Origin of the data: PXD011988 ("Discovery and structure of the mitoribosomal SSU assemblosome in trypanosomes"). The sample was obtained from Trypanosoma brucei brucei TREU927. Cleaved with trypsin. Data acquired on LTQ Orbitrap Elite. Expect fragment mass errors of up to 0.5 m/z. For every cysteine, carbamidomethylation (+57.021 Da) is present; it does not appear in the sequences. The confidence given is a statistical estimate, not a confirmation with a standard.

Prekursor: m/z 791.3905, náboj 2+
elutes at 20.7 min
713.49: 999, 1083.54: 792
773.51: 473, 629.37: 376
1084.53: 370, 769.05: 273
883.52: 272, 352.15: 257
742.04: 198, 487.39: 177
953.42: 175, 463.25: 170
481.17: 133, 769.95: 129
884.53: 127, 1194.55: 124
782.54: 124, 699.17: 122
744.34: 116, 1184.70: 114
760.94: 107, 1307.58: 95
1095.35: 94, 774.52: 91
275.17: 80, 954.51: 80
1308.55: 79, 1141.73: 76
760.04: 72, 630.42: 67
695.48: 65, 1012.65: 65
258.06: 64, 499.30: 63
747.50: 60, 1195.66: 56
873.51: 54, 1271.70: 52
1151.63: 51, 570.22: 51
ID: VGPGSTPLEDPAADQK - 99%
Modified residues: none; Calculated monoisotopic mass: 1580.7682 Da; Bond coverage: 9 of 15; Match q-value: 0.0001; Protein: Uncharacterized protein (Tb07.13M20.300, Q57YB5)
Fragment ions: y14^2+ 713.49; y10 1083.54; y6 629.37; y10 isotope 1084.53; y15^2+ 742.04; b10 953.42; b6-H2O 481.17; p-H2O^2+ 782.54; y7 744.34; y11 1184.70; b14 1307.58; y2 275.17; b10 isotope 954.51; b14 isotope 1308.55; y6 isotope 630.42; y2-NH3 258.06; b6 499.30; y8 873.51; y12 1271.70